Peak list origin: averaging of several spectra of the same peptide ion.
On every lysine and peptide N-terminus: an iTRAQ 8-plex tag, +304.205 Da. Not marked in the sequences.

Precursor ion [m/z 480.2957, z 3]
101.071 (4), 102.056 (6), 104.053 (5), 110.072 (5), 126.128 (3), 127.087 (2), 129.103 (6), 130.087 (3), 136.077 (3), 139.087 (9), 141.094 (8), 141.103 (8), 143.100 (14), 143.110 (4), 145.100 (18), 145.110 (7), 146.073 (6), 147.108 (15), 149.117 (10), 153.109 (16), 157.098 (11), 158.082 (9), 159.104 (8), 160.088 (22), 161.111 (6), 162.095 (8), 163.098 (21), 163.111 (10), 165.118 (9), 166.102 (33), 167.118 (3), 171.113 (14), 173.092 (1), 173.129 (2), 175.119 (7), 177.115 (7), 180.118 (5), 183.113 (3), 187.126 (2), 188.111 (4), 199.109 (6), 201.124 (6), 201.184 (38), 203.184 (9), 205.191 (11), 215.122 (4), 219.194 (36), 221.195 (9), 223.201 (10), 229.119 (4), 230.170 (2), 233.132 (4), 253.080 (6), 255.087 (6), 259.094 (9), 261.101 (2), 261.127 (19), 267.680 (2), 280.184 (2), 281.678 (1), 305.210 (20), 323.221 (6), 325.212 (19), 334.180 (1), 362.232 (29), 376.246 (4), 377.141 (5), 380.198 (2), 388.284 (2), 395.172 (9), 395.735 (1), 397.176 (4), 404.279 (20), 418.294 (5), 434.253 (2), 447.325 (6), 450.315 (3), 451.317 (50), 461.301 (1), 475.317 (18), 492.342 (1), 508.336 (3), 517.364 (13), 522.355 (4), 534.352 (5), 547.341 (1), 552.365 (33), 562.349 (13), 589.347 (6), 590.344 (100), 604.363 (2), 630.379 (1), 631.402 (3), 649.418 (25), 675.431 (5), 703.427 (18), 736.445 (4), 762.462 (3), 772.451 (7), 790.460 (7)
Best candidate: GLDLSPTK (secure, 99%)
Formula: C50[13C]14H111N15[15N]2O19; Share of listed intensity explained: 37%; Bonds covered: 7 of 7; Organism: Escherichia coli
Assignments: y1 +K 451.317 | y2 +T 552.365 | y3 +P 649.418 | y3 2+ 325.212 | y4 +S 736.445 | b1 +G 362.232 | b2 +L 475.317 | b3 +D 590.344 | b4 +L 703.427 | b5 +S 790.460 | y2-H2O 534.352 | y2-H2O 2+ 267.680 | y3-H2O 631.402 | b5-H2O 772.451 | a2 447.325 | a3 562.349 | a4 675.431 | a5 762.462 | whole tag 305.210

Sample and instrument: Derived from Escherichia coli. Fragmentation was carried out by HCD.